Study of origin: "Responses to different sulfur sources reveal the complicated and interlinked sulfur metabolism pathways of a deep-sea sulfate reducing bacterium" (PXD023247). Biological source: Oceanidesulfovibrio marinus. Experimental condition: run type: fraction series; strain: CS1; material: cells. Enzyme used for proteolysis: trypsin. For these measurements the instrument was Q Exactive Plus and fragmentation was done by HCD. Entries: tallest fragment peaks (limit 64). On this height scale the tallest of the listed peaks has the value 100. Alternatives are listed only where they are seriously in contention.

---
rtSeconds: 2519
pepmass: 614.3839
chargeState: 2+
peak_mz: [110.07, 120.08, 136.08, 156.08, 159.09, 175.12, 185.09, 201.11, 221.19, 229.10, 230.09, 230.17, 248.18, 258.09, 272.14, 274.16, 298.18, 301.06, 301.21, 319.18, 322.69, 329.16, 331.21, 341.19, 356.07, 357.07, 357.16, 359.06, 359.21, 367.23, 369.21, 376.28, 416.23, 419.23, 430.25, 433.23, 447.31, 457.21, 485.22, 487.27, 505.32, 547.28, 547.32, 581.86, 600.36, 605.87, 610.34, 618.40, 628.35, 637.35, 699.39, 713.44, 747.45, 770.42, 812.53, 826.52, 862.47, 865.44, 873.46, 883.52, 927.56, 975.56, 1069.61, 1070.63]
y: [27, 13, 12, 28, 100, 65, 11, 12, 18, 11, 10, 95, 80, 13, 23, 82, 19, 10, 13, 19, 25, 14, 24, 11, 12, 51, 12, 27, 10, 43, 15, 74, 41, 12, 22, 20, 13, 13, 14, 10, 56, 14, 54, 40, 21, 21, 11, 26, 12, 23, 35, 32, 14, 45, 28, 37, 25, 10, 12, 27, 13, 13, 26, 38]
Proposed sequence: [TMT6plex]-ADAILLINR (confident)
Modified residues: a TMT 6/10/11-plex tag on the N-terminus
Molecular formula: C52[13C]4H99N14[15N]O15
Precursor mass error: -1.4 ppm
Intensity explained: 23%
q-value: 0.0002
Stretches of unproven order: I7-N8
Peak labels: 175.12 y1, 230.17 whole tag, 272.14 y2-NH3, 301.21 b1, 416.23 b2, 487.27 b3, 600.36 b4, 605.87 prec-NH3 2+, 713.44 b5, 812.53 y7, 826.52 b6, 927.56 y8